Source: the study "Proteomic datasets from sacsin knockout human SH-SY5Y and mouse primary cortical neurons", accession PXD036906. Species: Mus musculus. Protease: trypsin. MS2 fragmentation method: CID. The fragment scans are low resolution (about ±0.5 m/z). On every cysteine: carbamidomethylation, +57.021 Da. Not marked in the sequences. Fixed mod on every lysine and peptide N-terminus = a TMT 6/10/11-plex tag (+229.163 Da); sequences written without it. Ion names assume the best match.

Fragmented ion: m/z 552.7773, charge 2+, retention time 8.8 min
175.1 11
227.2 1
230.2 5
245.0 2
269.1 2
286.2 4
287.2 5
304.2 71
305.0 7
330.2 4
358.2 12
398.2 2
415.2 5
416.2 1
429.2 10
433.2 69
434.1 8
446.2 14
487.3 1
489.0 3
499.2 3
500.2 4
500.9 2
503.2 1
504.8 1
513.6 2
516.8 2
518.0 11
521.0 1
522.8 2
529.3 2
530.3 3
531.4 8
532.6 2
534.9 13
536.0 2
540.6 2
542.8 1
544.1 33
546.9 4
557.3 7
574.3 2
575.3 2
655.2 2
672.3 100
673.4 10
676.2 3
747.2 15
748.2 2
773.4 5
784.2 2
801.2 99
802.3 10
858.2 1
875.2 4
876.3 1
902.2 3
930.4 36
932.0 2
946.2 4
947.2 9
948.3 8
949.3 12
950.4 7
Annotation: 175.1 (y1); 304.2 (y2); 433.2 (y3); 676.2 (y5); 747.2 (y6); 358.2 (b1); 429.2 (b2); 557.3 (b3); 672.3 (b4); 801.2 (b5); 930.4 (b6); 286.2 (y2-18); 287.2 (y2-17); 415.2 (y3-18); 530.3 (y4-18); 330.2 (a1); 529.3 (a3); 773.4 (a5); 544.1 (precursor-18^2); 434.1 (y3 M+1); 673.4 (b4 M+1); 748.2 (y6 M+1); 802.3 (b5 M+1)
Likeliest peptide: QAQDEER - 0.98
Bonds covered: 6 of 6; Protein match: Arf-GAP with SH3 domain, ANK repeat and PH domain-containing protein 2 (Asap2, Q7SIG6); Order taken from the database: none